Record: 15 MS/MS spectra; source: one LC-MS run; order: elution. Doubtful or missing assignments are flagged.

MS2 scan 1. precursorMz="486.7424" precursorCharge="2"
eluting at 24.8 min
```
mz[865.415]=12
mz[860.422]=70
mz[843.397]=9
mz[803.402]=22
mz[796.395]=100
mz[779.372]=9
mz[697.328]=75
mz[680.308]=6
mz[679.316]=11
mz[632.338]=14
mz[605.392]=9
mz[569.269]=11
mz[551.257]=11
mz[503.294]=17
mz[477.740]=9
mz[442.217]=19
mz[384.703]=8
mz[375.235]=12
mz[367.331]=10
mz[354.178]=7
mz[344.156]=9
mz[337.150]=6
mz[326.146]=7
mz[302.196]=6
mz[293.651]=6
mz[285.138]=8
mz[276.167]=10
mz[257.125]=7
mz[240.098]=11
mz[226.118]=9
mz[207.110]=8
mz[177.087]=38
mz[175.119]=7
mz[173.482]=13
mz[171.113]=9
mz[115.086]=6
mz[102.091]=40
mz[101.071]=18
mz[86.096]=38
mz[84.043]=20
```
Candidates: {"QQSPQQVSA": "95%"}
Protein: Transcriptional regulator QRICH1 (QRICH1, Q2TAL8)
Neutral mass: 971.470 Da
Fragment matches: imm(Q-NH3) 84.043 | a1 101.071 | y2 177.087 | int PQ 226.118 | b2-NH3 240.098 | b2 257.125 | b3-H2O 326.146 | b3 344.156 | int PQQ 354.178 | parent-H2O²⁺ 477.740 | b5-H2O 551.257 | b5 569.269 | b6-H2O 679.316 | b6 697.328 | b7-NH3 779.372 | b7 796.395 | b8-H2O 865.415

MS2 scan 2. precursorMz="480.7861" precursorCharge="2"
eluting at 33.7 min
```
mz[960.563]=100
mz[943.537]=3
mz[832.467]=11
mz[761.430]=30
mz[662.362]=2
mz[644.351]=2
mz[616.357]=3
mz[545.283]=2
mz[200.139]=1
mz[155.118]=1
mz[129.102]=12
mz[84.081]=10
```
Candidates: {"KAPSRGFVV": "90%"}
Protein: Vigilin (HDLBP, Q00341)
Neutral mass: 959.558 Da
Fragment matches: imm(K-NH3) 84.081 | b2 200.139 | int PSRGF 545.283 | int PSRGFV 644.351 | y7 761.430 | y8 832.467 | parent 960.563

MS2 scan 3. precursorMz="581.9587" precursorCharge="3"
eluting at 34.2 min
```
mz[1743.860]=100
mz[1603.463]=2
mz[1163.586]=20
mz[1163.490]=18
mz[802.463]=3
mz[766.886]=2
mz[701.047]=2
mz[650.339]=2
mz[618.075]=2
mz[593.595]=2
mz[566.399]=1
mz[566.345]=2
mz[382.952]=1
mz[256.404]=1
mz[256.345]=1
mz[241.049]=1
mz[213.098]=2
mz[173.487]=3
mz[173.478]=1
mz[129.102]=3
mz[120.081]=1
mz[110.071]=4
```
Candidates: not identified
Neutral mass: 1742.854 Da

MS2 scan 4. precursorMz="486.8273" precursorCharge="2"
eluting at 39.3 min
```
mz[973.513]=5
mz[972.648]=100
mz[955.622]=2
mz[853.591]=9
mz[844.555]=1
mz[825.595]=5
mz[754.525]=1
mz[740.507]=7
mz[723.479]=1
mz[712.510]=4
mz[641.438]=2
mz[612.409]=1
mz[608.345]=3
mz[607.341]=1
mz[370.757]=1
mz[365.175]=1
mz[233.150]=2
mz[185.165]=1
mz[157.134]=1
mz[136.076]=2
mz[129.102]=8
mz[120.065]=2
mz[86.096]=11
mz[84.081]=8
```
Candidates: {"KLGKTIVIT": "90%"}
Protein: Zinc finger matrin-type protein 2 (ZMAT2, Q96NC0)
Neutral mass: 971.640 Da
Fragment matches: imm(K-NH3) 84.081 | imm(L/I) 86.096 | y1 120.065 | y2 233.150 | b7²⁺ 370.757 | b6 641.438 | a7 712.510 | b7-NH3 723.479 | b7 740.507 | a8 825.595 | y8 844.555 | b8 853.591 | parent 972.648

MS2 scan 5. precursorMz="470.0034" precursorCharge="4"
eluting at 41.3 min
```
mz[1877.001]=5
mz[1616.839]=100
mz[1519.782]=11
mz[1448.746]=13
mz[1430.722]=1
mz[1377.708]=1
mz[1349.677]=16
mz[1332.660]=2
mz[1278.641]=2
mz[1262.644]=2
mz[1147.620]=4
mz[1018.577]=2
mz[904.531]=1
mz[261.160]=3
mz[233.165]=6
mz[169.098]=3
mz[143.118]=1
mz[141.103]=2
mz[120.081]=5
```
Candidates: {"FLPAVSDENSKRLSSRA": "99%"}
Protein: 28S rRNA (cytosine(4447)-C(5))-methyltransferase (NOP2, P46087)
Neutral mass: 1875.984 Da
Fragment matches: imm(F) 120.081 | int PA-CO 141.103 | int PA 169.098 | a2 233.165 | b2 261.160 | y8 904.531 | y9 1018.577 | y10 1147.620 | y11 1262.644 | y12-NH3 1332.660 | y12 1349.677 | y13 1448.746 | y14 1519.782 | y15 1616.839

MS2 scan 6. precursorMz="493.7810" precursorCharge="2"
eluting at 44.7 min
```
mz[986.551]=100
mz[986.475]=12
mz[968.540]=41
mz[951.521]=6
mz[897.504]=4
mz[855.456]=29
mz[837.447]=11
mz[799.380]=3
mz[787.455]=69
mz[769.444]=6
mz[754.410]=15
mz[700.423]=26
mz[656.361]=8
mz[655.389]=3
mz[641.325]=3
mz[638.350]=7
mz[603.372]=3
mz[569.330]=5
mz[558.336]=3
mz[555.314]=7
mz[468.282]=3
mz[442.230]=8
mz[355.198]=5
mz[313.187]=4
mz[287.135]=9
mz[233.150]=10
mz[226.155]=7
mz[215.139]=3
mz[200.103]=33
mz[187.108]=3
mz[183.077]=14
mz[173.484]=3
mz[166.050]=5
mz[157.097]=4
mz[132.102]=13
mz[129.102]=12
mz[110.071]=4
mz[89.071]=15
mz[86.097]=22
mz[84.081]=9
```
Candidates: {"AQSPKELTL": "98%"}
Protein: Vinexin (SORBS3, O60504)
Neutral mass: 985.547 Da
Fragment matches: imm(K-NH3) 84.081 | imm(L/I) 86.097 | y1 132.102 | b2-NH3 183.077 | b2 200.103 | y2-H2O 215.139 | int PK 226.155 | y2 233.150 | b3 287.135 | int SPK 313.187 | int PKE 355.198 | int SPKE 442.230 | int PKEL 468.282 | int PKELT 569.330 | y5 603.372 | b6 641.325 | y6 700.423 | b7 754.410 | y7-H2O 769.444 | y7 787.455 | b8-H2O 837.447 | b8 855.456 | y8-H2O 897.504 | parent 986.551

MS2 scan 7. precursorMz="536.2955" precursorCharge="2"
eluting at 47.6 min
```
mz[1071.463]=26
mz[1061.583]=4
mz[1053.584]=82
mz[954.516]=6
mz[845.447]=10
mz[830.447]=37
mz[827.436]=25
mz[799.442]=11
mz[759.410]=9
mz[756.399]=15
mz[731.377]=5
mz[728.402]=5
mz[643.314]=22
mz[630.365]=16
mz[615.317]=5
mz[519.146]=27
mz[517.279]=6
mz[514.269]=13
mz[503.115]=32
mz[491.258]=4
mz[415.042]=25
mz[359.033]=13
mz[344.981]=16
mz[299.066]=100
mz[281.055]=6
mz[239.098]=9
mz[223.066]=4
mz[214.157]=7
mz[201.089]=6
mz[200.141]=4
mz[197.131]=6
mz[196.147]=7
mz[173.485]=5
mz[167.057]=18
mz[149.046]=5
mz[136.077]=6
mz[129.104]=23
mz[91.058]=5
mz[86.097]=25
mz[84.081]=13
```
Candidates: {"QLAELERNV": "98%"}
Protein: Pericentrin (PCNT, O95613)
Neutral mass: 1070.576 Da
Fragment matches: imm(L/I) 86.097 | a2 214.157 | y4 517.279 | y5 630.365 | y6 759.410 | y7 830.447 | b8 954.516

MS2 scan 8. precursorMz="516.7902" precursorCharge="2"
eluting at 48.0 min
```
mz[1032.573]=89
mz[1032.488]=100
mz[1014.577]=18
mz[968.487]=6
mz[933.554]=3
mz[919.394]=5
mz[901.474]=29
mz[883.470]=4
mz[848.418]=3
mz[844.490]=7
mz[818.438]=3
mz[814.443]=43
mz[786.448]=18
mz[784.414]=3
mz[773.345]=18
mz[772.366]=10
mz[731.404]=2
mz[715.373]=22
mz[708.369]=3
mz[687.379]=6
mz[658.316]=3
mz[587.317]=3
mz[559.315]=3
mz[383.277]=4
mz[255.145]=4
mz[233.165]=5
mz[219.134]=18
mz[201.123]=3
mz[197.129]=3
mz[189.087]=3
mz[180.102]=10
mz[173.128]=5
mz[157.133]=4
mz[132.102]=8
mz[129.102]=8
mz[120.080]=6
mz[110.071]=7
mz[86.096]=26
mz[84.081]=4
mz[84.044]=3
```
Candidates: {"STLREQVSL": "98%"}
Protein: E3 ubiquitin-protein ligase RNFT2 (RNFT2, Q96EX2)
Neutral mass: 1031.566 Da
Fragment matches: imm(E-H2O) 84.044 | imm(L/I) 86.096 | y1 132.102 | b2 189.087 | y2-H2O 201.123 | y2 219.134 | a5 559.315 | b5 587.317 | a6 687.379 | b6 715.373 | y6 731.404 | a7 786.448 | b7 814.443 | y7 844.490 | b8-H2O 883.470 | b8 901.474 | parent 1032.573

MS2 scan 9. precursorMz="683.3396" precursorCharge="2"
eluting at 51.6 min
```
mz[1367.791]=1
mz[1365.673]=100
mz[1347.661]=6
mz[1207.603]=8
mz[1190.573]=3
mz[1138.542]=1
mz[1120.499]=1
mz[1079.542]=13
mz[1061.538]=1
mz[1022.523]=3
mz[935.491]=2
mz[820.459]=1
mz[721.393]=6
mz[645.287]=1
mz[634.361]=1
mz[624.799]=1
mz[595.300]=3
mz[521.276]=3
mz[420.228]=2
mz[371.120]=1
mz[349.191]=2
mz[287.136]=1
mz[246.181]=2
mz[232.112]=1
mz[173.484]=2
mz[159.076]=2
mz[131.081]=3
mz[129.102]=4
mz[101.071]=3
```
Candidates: {"SAQGSDVSLTACKV": "99%"}
Protein: HLA class I histocompatibility antigen, A alpha chain (HLA-A, P04439)
Neutral mass: 1364.665 Da
Fragment matches: imm(Q) 101.071 | a2 131.081 | b2 159.076 | y2 246.181 | b3 287.136 | y3 349.191 | y4 420.228 | y5 521.276 | y12-H2O²⁺ 595.300 | b13²⁺ 624.799 | y6 634.361 | b7 645.287 | y7 721.393 | y8 820.459 | y9 935.491 | y10 1022.523 | y11-H2O 1061.538 | y11 1079.542 | b12 1120.499 | y12-NH3 1190.573 | y12 1207.603 | parent 1365.673

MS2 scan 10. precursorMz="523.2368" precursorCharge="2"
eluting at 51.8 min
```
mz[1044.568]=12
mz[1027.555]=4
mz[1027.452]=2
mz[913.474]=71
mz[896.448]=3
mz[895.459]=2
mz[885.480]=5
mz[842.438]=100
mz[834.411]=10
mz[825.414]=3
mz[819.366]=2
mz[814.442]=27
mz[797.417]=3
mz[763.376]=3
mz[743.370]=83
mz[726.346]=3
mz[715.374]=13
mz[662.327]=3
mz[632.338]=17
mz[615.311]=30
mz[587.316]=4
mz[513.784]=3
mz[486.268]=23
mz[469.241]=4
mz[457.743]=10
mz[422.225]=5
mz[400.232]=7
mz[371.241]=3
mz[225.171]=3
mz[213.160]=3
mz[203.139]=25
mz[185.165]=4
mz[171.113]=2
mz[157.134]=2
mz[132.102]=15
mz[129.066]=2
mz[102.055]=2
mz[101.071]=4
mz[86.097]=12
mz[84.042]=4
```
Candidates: unassigned
Neutral mass: 1044.459 Da

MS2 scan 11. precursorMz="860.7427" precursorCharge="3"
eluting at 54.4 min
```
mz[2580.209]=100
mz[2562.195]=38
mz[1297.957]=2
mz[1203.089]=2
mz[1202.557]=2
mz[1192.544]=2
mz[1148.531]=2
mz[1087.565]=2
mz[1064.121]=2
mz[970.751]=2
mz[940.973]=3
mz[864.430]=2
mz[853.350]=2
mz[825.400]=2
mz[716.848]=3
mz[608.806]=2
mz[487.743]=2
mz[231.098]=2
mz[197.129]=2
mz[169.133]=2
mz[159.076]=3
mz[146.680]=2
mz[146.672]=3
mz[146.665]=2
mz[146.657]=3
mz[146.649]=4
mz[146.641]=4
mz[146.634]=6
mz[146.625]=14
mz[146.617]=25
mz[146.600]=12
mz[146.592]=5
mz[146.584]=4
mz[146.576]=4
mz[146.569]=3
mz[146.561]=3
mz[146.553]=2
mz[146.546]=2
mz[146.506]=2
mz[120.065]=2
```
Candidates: {"KEKSDTVADIESEPVVESTETEGT": "90%"}
Protein: SR-related and CTD-associated factor 8 (SCAF8, Q9UPN6)
Neutral mass: 2579.206 Da
Fragment matches: y1 120.065 | y2-H2O 159.076 | b9²⁺ 487.743 | b11²⁺ 608.806 | b13²⁺ 716.848 | y8 853.350 | b16²⁺ 864.430 | b10 1087.565 | y11 1148.531 | b22²⁺ 1202.557 | parent 2580.209

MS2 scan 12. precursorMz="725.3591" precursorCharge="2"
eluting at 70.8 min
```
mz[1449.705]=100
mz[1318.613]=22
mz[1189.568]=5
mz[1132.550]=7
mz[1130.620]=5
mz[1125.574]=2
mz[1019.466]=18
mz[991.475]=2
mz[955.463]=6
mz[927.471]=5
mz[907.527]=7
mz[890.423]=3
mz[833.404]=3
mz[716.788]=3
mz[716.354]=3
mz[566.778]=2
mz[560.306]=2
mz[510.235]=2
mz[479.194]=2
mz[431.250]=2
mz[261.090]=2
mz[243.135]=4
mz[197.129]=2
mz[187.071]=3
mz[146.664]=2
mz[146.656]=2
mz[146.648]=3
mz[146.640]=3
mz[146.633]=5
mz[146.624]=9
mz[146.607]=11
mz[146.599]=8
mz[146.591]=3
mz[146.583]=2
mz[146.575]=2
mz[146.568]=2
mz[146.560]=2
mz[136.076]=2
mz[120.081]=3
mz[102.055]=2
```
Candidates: {"VMVRAM[Oxidation]EGELGEL": "65%", "VM[Oxidation]VRAMEGELGEL": "35%"}
Localization is not certain.
Protein: Vacuolar ATPase assembly protein VMA12 (VMA12, Q8N511)
Neutral mass: 1448.704 Da
Fragment matches, assuming the first: imm(E) 102.055 | y2-H2O 243.135 | y4 431.250 | b9²⁺ 510.235 | b10²⁺ 566.778 | parent-H2O²⁺ 716.354 | b7 833.404 | b8 890.423 | b9-CH4SO 955.463 | a9 991.475 | b9 1019.466 | b11-CH4SO 1125.574 | b10 1132.550 | b11 1189.568 | b12 1318.613 | parent 1449.705

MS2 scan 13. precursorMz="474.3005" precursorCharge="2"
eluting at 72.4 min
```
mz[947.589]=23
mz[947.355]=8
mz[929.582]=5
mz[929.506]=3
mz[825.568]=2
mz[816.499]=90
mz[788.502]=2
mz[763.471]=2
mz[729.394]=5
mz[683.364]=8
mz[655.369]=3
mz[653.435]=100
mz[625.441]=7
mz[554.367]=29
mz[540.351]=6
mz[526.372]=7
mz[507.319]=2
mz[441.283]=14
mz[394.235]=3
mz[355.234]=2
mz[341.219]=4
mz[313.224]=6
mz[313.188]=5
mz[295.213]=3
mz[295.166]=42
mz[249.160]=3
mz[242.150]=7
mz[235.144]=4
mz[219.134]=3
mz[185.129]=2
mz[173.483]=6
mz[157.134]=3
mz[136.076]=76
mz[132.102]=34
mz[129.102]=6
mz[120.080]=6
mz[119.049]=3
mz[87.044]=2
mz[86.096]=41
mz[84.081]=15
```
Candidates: {"KALGAIVYI": "95%"}
Protein: S-adenosylhomocysteine hydrolase-like protein 1 (AHCYL1, O43865)
Neutral mass: 946.586 Da
Fragment matches: imm(K-NH3) 84.081 | imm(L/I) 86.096 | y1 132.102 | imm(Y) 136.076 | int AL-CO 157.134 | int AL 185.129 | int ALG 242.150 | y2 295.166 | b3-H2O 295.213 | int ALGA 313.188 | b3 313.224 | int GAIV 341.219 | int LGAI 355.234 | y3 394.235 | b5 441.283 | y4 507.319 | a6 526.372 | b6 554.367 | a7 625.441 | b7 653.435 | a8 788.502 | b8 816.499 | parent 947.589

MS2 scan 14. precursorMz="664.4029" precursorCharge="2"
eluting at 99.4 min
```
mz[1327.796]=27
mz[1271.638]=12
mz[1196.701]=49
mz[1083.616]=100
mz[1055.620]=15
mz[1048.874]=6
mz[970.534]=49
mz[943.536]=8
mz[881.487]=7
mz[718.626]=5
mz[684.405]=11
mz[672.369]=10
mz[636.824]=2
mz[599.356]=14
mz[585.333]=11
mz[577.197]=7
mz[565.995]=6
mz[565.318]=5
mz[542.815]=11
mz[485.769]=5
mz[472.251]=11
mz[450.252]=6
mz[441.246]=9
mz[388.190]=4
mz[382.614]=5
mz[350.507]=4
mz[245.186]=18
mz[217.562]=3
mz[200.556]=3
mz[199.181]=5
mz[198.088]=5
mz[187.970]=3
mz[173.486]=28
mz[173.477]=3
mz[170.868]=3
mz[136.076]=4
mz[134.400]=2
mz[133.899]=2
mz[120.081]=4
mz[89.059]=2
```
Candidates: {"RLSDLVNTAILI": "98%"}
Protein: Nuclear pore complex protein Nup133 (NUP133, Q8WUM0)
Neutral mass: 1326.791 Da
Fragment matches: y2 245.186 | b8-H2O²⁺ 441.246 | b8²⁺ 450.252 | b4 472.251 | b9²⁺ 485.769 | b5 585.333 | b6 684.405 | b8-H2O 881.487 | b9 970.534 | a10 1055.620 | b10 1083.616 | b11 1196.701 | parent 1327.796

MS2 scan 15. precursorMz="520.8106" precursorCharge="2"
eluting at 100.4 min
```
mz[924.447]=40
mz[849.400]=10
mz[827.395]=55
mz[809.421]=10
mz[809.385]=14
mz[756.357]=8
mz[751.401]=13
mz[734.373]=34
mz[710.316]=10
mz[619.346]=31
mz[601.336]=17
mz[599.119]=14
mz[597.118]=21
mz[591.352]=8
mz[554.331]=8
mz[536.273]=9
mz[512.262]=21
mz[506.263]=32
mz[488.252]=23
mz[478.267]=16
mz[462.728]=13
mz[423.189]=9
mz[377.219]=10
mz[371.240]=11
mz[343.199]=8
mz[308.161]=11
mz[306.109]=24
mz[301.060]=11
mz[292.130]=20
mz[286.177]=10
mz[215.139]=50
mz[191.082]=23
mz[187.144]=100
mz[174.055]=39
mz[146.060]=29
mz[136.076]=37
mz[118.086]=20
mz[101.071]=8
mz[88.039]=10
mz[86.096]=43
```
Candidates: unassigned
Neutral mass: 1039.607 Da

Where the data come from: Species of origin: Homo sapiens. The study characterises the HLA class I immunopeptidome of an Ewing sarcoma cell line expressing HLA-A*02:01 to find presented epitopes of the tumour-associated antigen LOXHD1. Cells were analysed before and after interferon gamma exposure, and the eluted peptides were fractionated into pools before LC-MS. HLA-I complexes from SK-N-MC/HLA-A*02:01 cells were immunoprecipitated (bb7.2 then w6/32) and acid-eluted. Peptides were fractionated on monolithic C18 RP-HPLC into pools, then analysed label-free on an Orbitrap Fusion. Conditions of this sample: run type: fraction series; strain: SK-N-MC expressing HLA-A*02:01; material: cells; health: Ewing sarcoma; treatment: untreated; extract: HLA class I peptides (bb7.2 immunoprecipitation); fraction: 7. Undigested sample; no protease applied. Instrument | Orbitrap Fusion.